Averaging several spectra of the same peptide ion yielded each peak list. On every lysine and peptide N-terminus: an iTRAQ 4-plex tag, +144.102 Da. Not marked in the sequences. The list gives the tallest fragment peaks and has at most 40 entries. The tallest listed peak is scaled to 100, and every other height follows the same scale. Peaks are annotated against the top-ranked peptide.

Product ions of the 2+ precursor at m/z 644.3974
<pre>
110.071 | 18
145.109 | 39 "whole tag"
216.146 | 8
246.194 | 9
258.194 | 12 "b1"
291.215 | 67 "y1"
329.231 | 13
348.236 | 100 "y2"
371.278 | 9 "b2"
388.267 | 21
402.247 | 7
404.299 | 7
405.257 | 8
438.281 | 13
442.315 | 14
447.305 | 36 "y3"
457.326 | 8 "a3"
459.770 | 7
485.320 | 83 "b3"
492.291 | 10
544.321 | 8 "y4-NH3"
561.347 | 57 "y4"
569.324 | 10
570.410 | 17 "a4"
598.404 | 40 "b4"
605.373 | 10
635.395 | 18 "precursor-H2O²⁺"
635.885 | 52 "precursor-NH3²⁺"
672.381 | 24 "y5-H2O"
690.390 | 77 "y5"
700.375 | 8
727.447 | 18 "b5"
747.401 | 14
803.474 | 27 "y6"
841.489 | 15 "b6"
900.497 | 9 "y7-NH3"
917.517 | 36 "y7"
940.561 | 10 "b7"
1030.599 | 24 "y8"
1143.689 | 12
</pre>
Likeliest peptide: LLNIENVGK [0.99]
PTMs: only the fixed ones | Share of listed intensity explained: 80% | Order not shown by the fragments: none

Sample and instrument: Species sampled: Plasmodium falciparum. Note that fragmentation was by HCD.